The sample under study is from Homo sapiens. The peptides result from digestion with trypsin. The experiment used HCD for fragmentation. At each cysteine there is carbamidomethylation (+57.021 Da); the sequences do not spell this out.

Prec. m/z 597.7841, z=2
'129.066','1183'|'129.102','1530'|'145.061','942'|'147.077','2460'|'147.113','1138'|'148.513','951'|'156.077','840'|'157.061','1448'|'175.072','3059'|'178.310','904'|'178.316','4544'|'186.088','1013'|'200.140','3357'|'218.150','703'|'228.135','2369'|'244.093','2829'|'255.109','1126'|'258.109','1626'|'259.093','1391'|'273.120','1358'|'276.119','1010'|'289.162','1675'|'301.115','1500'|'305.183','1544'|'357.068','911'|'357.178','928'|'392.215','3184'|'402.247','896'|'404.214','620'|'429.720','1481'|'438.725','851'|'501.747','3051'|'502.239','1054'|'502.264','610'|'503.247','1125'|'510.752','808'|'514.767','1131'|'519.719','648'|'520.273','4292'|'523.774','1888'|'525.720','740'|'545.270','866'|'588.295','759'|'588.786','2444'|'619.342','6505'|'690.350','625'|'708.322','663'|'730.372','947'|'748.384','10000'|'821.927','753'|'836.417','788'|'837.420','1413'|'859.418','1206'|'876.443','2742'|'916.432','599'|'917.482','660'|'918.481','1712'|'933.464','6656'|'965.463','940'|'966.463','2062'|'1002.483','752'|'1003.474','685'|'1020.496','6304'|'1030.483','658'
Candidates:
  SSSGQEVQSSAK, probability 99%
Error: +1.0 ppm | Share of listed intensity explained: 71% | Bonds covered: 10 of 11 | Precursor neutral mass: 1193.554 Da | Termini: one end was not made by the enzyme
Peaks accounted for: 147.113 y1; 218.150 y2; 305.183 y3; 392.215 y4; 520.273 y5; 619.342 y6; 748.384 y7; 876.443 y8; 438.725 y8(2+); 933.464 y9; 1020.496 y10; 510.752 y10(2+); 175.072 b2; 129.102 y1-H2O; 200.140 y2-H2O; 502.264 y5-H2O; 503.247 y5-NH3; 730.372 y7-H2O; 859.418 y8-NH3; 429.720 y8-H2O(2+); 916.432 y9-NH3; 1002.483 y10-H2O; 1003.474 y10-NH3; 501.747 y10-H2O(2+); 502.239 y10-NH3(2+); 157.061 b2-H2O; 244.093 b3-H2O; 301.115 b4-H2O; 147.077 a2; 145.061 int SG; 186.088 int GQ; 228.135 int VQ; 255.109 int SGQ-H2O; 258.109 int QE; 273.120 int SGQ; 357.178 int QEV